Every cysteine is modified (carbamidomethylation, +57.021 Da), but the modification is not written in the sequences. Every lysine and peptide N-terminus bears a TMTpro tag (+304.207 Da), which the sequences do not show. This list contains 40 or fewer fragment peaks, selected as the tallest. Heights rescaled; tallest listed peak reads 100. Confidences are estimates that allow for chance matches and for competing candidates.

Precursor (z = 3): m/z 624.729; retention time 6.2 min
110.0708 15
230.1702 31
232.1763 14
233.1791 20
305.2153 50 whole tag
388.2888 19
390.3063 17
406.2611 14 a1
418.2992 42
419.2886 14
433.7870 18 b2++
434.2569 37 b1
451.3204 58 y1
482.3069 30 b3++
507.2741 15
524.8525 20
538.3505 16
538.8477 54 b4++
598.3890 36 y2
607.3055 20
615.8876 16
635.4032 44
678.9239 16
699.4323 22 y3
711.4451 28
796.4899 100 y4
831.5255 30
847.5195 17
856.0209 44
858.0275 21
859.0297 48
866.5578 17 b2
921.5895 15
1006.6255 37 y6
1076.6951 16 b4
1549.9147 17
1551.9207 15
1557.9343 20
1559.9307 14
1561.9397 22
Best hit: EKPLPTFK
Assignment confidence: 99%
Mods: only the fixed ones
Explained intensity: 44%
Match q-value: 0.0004
Precursor neutral mass: 1871.165 Da
Residues the ladder does not order: none

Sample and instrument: Organism(s): Homo sapiens. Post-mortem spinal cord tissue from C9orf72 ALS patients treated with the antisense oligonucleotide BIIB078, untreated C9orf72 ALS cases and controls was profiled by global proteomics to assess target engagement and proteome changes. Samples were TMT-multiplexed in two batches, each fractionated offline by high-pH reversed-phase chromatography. The protease used was trypsin. Acquisition details: instrument Orbitrap Astral, fragmentation HCD.